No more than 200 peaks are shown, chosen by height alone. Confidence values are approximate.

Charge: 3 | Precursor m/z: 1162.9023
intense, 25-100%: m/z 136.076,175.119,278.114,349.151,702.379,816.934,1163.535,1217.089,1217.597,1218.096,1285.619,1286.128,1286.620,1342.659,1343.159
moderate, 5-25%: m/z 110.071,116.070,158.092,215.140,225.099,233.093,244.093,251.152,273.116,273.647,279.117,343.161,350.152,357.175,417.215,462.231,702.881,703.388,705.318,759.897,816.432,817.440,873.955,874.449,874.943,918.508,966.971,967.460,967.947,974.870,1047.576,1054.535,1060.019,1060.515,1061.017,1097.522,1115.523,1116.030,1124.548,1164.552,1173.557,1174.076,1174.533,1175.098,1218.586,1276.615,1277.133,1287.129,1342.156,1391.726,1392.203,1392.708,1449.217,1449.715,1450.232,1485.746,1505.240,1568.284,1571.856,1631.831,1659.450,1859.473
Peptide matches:
1) YNALQDVLHSVQGEADDLDEARELTLSTIDR | 0.99
Mods: none
Calculated mass: 3485.6910 Da
Precursor error: -1.7 ppm
Explained intensity: 79%
Neutral mass: 3485.685 Da
Termini: one end was not made by the enzyme
Order not shown by the fragments: Y1-N2, V11-Q12, G13-E14, A15-D16, E20-R22, L24-D30
Fragment assignments: 110.071: H immonium | 136.076: Y immonium | 158.092: y1-NH3 | 175.119: y1 | 215.140: internal-LT | 225.099: internal-HS | 244.093: internal-QD | 251.152: internal-LH | 273.116: y2-NH3 | 278.114: b2 | 279.117: b2 iso1 | 343.161: internal-QDV | 349.151: b3 | 350.152: b3 iso1 | 357.175: internal-LQD | 462.231: b4 | 702.379: y12^2 | 702.881: y12^2 iso1 | 703.388: y12^2 iso2 | 705.318: b6 | 759.897: y13^2 | 816.432: y14^2 | 816.934: y14^2 iso1 | 817.440: y14^2 iso2 | 873.955: y15^2 | 874.449: y15^2 iso1 | 918.508: y8 | 966.971: y17^2 | 1047.576: y9 | 1054.535: b9 | 1060.019: y19^2 | 1060.515: y19^2 iso1 | 1061.017: y19^2 iso2 | 1115.523: y20-NH3^2 | 1116.030: y20-NH3^2 iso1 | 1124.548: b10-NH3 | 1173.557: y21^2 | 1217.089: y22^2 | 1217.597: y22^2 iso1 | 1218.096: y22^2 iso2 | 1276.615: y23-H2O^2 | 1285.619: y23^2 | 1286.128: y23^2 iso1 | 1286.620: y23^2 iso2 | 1287.129: y23^2 iso3 | 1342.156: y24^2 | 1342.659: y24^2 iso1 | 1343.159: y24^2 iso2 | 1449.217: y26^2 | 1449.715: y26^2 iso1 | 1631.831: y14

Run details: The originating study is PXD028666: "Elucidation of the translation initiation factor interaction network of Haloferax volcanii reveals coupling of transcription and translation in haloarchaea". organism=Haloferax volcanii. Sample details: material: cytoplasmic extract, nickel affinity eluate; extract: His6-tag co-affinity isolation, tryptic digest. Proteins were subjected to digestion with trypsin. How were the spectra acquired? On LTQ Orbitrap Velos, using HCD.